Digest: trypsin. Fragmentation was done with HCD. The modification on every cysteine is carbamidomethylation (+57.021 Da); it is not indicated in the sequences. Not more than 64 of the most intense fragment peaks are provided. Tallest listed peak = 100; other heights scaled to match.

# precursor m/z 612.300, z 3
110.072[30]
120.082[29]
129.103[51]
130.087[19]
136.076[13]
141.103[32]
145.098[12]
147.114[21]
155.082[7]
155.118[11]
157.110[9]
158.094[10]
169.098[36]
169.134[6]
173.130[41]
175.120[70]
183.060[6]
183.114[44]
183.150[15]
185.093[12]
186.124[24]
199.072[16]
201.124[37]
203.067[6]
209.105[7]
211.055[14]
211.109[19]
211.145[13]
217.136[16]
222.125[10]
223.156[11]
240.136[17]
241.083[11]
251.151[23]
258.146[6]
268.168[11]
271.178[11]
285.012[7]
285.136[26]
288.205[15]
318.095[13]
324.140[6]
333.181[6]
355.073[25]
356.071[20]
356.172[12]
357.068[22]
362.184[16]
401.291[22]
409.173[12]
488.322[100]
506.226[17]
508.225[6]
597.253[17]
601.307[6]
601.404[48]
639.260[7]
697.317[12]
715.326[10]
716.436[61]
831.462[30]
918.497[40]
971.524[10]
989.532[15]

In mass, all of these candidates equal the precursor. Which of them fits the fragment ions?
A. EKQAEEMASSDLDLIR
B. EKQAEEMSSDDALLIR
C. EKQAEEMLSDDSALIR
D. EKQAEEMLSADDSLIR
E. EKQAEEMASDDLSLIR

Candidate E: EKQAEEMASDDLSLIR. A count of matched b and y ions gives 8 for A, 6 for B, 6 for C, 7 for D and 11 for E.

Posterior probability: 99%
Peak identities:
* 488.322 = y4
* 175.120 = y1
* 716.436 = y6
* 601.404 = y5
* 918.497 = y8
* 831.462 = y7
* 285.136 = b5-NH3^2
* 401.291 = y3
* 240.136 = b2-H2O
* 989.532 = y9
* 288.205 = y2
* 318.095 = int. SDD
* 697.317 = b6-H2O
* 185.093 = b3-NH3^2
* 271.178 = y2-NH3
* 158.094 = y1-NH3
* 971.524 = y9-H2O
* 715.326 = b6
* 157.110 = y1-H2O
* 258.146 = b2